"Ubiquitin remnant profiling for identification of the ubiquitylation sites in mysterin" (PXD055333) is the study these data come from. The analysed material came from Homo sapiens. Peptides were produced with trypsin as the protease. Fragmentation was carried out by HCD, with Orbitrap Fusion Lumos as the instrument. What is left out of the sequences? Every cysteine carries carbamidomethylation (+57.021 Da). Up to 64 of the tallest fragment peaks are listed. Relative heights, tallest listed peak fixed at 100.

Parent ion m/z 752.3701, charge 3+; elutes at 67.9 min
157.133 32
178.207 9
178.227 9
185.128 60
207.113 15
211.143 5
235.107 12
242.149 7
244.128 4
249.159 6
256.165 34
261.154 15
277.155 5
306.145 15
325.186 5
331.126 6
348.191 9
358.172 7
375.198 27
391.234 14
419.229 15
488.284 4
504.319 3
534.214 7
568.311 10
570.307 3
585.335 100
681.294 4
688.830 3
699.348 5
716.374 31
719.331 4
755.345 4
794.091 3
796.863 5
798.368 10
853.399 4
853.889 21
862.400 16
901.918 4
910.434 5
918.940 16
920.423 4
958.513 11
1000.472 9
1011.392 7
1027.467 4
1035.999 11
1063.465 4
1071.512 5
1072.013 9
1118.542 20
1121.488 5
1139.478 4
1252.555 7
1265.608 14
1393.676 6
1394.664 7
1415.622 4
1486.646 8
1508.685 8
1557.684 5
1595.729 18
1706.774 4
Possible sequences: {"IAAYLQSDQFCK(+114.04)MPINNK": "99%"}
PTMs: a diglycine remnant of ubiquitin on K12
Elemental formula: C98H155N27O30S2
Matched intensity: 86%
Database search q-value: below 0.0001
Organism: Homo sapiens
Neutral mass: 2254.088 Da
Fragment matches: y(2) 261.154 | y(3) 375.198 | y(4) 488.284 | y(5) 585.335 | y(6) 716.374 | y(7) 958.513 | y(8) 1118.542 | y(9) 1265.608 | y(10) 1393.676 | y(11) 1508.685 | y(12) 1595.729 | y(12)^2 798.368 | y(13)^2 862.400 | y(14)^2 918.940 | y(15)^2 1000.472 | y(16)^2 1035.999 | y(17)^2 1071.512 | b(2) 185.128 | b(3) 256.165 | b(4) 419.229 | y(2)-NH3 244.128 | y(3)-NH3 358.172 | y(5)-NH3 568.311 | y(6)-NH3 699.348 | y(10)-NH3^2 688.830 | y(13)-NH3 1706.774 | y(13)-H2O^2 853.399 | y(13)-NH3^2 853.889 | y(14)-NH3^2 910.434 | y(16)-NH3^2 1027.467 | a(2) 157.133 | a(4) 391.234 | internal AY-CO 207.113 | internal PI 211.143 | internal AY 235.107 | internal LQ 242.149 | internal YL-CO 249.159 | internal YL 277.155 | internal AAY 306.145 | internal PIN 325.186 | internal QSD 331.126 | internal AYL 348.191 | internal CK(+114.04)M 534.214 | y(17)^2 13C 1072.013